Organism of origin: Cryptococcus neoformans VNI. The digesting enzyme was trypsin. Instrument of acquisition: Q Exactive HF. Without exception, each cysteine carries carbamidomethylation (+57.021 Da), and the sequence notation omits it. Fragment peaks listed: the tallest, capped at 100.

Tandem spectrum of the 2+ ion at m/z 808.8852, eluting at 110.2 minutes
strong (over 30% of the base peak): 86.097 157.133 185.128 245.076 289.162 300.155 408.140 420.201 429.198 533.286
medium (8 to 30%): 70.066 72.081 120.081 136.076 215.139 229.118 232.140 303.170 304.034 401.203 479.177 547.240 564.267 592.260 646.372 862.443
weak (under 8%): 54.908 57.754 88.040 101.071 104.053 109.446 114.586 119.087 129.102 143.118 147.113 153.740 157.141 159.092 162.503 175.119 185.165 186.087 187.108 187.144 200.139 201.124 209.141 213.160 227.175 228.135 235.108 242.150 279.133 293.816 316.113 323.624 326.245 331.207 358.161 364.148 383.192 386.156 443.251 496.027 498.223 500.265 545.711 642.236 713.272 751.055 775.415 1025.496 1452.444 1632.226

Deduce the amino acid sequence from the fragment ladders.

Precursor record: m/z 808.8852 | charge 2+ | neutral mass 1615.756 Da.

y series, reading in from the C-terminus, initial value water plus a proton (19.018):
y1 175.119: +156.101 = R
y2 232.140: +57.021 = G
y3 289.162: +57.022 = G
y4 420.201: +131.039 = M
y5 533.286: +113.085 = L/I
y6 646.372: +113.086 = L/I
y7 775.415: +129.043 = E
y8 862.443: +87.028 = S
Going from the last y ion to the whole peptide (MH+): 754.32 = a gap, not read here

In the b series, reading runs from the N-terminus and begins at a proton (1.007):
b2 185.128: +184.121 = a mass that would fit A + L/I
b3 300.155: +115.027 = D
b4 429.198: +129.043 = E
b5 592.260: +163.062 = Y

Joining the ladders at b 592.260 and y 862.443: 163.07 = Y

What the steps support is [gap 184.121]DEYYSELLMGGR; they leave the rest open. I and L are not distinguished.

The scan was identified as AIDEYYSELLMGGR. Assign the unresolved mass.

The gap of 184.121 is AI, calculated 184.121.
Calculated mass 1615.755 Da; observed 1615.756 Da.

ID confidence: very high
Marked peaks: y1 +R = 175.119 | y2 +G = 232.140 | y3 +G = 289.162 | y4 +M = 420.201 | y5 +L = 533.286 | y6 +L = 646.372 | y7 +E = 775.415 | y8 +S = 862.443 | b2 +AI = 185.128 | b3 +D = 300.155 | b4 +E = 429.198 | b5 +Y = 592.260 | a2 = 157.133 | a4 = 401.203 | a5 = 564.267 | internal-ID-CO = 201.124 | internal-LL = 227.175 | internal-ID = 229.118 | internal-DE = 245.076 | internal-IDE = 358.161 | internal-DEY = 408.140 | internal-SELL = 443.251 | Imm-L/I = 86.097 | Imm-D = 88.040 | Imm-M = 104.053 | Imm-Y = 136.076